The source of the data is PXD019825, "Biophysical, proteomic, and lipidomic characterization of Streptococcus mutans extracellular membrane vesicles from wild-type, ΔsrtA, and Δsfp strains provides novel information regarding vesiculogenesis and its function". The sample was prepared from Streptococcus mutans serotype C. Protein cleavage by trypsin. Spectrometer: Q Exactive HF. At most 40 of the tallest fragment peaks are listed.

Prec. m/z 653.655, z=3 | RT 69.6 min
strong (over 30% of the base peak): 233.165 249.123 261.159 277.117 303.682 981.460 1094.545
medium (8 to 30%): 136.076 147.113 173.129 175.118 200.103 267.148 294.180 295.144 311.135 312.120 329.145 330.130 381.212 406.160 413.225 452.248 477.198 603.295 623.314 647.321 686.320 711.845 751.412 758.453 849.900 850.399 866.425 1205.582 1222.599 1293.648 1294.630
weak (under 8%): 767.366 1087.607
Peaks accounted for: 147.113 is y(1) +K, 294.180 is y(2) +F, 381.212 is y(3) +S, 452.248 is y(4) +A, 623.314 is y(6) +GN, 751.412 is y(7) +K, 981.460 is y(9) +DD, 1094.545 is y(10) +L, 1222.599 is y(11) +Q, 1293.648 is y(12) +A, 647.321 is y(12)++, 711.845 is y(13)++ +E, 849.900 is y(15)++ +FE, 261.159 is b(2) +IF, 1205.582 is y(11)-NH3, 603.295 is y(11)-NH3++, 767.366 is y(14)-H2O++, 233.165 is a(2), 200.103 is internal AQ, 249.123 is internal FE-CO, 267.148 is internal FF-CO, 277.117 is internal FE, 295.144 is internal FF, 311.135 is internal EAQ-H2O, 312.120 is internal EEA-H2O, 329.145 is internal EAQ, 330.130 is internal EEA, 406.160 is internal FEE, 477.198 is internal FEEA, 850.399 is y(15)++ M+1
Candidates: {"IFFEEAQLDDKGNASFK": "almost certain"}
Modified residues: none | Share of listed intensity explained: 80% | Bonds covered: 12 of 16 | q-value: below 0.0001 | Residues whose order the peaks leave open: I1-F2, F3-E4, G12-N13